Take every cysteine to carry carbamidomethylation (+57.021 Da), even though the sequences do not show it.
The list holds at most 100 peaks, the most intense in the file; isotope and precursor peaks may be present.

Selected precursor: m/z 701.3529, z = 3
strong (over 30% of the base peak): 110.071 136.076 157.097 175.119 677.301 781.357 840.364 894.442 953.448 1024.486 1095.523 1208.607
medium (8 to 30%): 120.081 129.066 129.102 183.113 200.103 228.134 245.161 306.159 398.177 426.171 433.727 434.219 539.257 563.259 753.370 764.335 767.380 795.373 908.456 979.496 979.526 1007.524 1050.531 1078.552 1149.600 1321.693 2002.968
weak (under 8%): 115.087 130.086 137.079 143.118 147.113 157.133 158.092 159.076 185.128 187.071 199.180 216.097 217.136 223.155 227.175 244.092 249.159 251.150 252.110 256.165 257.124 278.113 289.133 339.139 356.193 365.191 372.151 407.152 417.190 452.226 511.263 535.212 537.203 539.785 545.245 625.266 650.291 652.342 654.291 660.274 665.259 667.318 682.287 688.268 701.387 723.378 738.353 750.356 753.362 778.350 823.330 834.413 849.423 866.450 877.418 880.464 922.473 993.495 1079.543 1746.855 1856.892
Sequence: VGAQSSNHLIAAIYNEQMR
Certainty: 99%
Calculated mass: 2101.0375 Da
Bond coverage: 15 of 18
Stretches of unproven order: S5-H8
Peak assignments:
* 175.12 = y1+
* 306.16 = y2+
* 434.22 = y3+
* 563.26 = y4+
* 677.30 = y5+
* 840.36 = y6+
* 953.45 = y7+
* 1024.49 = y8+
* 1095.52 = y9+
* 1208.61 = y10+
* 1321.69 = y11+
* 1746.86 = y15+
* 2002.97 = y18+
* 157.10 = b2+
* 228.13 = b3+
* 356.19 = b4+
* 781.36 = b8+
* 894.44 = b9+
* 1007.52 = b10+
* 1078.55 = b11+
* 539.79 = b11++
* 1149.60 = b12+
* 158.09 = y1-NH3+
* 289.13 = y2-NH3+
* 417.19 = y3-NH3+
* 545.25 = y4-H2O+
* 660.27 = y5-NH3+
* 539.26 = y9-H2O++
* 652.34 = y11-H2O++
* 1856.89 = y16-H2O+
* 764.34 = b8-NH3+
* 877.42 = b9-NH3+
* 129.10 = a2+
* 753.36 = a8+
* 866.45 = a9+
* 979.53 = a10+
* 129.07 = GA internal
* 157.13 = IA-CO internal
* 185.13 = IA internal
* 199.18 = LI-CO internal
* 200.10 = AQ internal
* 216.10 = QS internal
* 223.16 = HL-CO internal
* 227.18 = LI internal
* 244.09 = NE internal
* 251.15 = HL internal
* 252.11 = NH internal
* 256.17 = IAA internal
* 257.12 = GAQ internal
* 278.11 = YN internal
* 339.14 = SNH internal
* 365.19 = NHL internal
* 372.15 = NEQ internal
* 407.15 = YNE internal
* 426.17 = SSNH internal
* 452.23 = SNHL internal
* 535.21 = YNEQ internal
* 110.07 = H immonium
* 136.08 = Y immonium
* 137.08 = Y immonium M+1
* 1079.54 = b11+ M+1

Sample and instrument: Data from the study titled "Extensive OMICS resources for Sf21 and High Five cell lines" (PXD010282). Species listed for the study: Spodoptera frugiperda and Trichoplusia ni. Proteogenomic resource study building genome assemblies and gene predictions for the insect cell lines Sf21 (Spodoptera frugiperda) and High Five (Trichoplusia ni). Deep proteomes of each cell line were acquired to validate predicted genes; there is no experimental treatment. Sample details: strain: Sf21; material: cells; extract: tryptic peptides, high pH reversed-phase prefractionated; method: MaxQuant Andromeda peak list, HCD FTMS. Proteins were cut into peptides with trypsin. These are deconvoluted peaks, so an ion of higher charge, the precursor included, can appear at its 1+ m/z.